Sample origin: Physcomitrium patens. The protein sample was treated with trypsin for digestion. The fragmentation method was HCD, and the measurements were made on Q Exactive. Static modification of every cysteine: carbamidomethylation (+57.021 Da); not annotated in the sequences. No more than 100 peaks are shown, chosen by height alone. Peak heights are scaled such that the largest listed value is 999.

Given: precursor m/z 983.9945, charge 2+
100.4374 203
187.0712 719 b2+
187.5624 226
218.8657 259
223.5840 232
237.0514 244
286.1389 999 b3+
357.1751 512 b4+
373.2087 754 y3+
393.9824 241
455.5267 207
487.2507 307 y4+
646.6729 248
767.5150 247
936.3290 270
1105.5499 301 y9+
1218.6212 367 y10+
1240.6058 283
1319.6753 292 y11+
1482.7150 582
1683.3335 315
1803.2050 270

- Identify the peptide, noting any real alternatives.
  DAVAQYTLEQTFLNPEK
Est. probability: 0.99
Alternatives: nothing close

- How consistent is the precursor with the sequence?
  Error in ppm: +3.1 (calculated m/z 983.9915).

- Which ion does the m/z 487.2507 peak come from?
  Peak at m/z 487.2507, assigned y4+: the last 4 residues (NPEK), charge 1+.

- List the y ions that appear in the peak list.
  y3, y4, y9, y10 and y11.